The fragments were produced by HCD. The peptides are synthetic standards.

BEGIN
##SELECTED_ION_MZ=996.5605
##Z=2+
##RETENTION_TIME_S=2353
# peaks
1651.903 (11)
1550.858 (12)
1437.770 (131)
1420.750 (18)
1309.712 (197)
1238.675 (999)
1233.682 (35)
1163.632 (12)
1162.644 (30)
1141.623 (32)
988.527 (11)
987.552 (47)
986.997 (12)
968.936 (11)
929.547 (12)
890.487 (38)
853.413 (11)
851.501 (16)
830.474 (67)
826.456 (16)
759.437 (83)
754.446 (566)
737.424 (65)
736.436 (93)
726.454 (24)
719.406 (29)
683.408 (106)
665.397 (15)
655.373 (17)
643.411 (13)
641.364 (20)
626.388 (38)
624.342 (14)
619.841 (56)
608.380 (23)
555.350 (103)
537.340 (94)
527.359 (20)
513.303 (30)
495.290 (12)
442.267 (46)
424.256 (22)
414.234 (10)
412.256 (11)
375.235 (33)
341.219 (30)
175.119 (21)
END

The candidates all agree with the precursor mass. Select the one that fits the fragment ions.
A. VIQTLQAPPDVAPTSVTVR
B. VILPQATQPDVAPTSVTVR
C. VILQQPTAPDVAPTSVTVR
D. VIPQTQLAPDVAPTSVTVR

VIQTLQAPPDVAPTSVTVR, choice A.

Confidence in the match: 99%
Peaks accounted for: y1 at 175.119; y3 at 375.235; y7 at 759.437; y8 at 830.474; y9 at 929.547; y11 at 1141.623; y12 at 1238.675; y12^2 at 619.841; y13 at 1309.712; y14 at 1437.770; y15 at 1550.858; y16 at 1651.903; y16^2 at 826.456; y17^2 at 890.487; b3 at 341.219; b4 at 442.267; b5 at 555.350; b6 at 683.408; b7 at 754.446; b8 at 851.501; b11 at 1162.644; b12 at 1233.682; y14-NH3 at 1420.750; b4-H2O at 424.256; b5-H2O at 537.340; b6-H2O at 665.397; b7-H2O at 736.436; b7-NH3 at 737.424; a5 at 527.359; a7 at 726.454; precursor-H2O^2 at 987.552; internal-TLQA at 414.234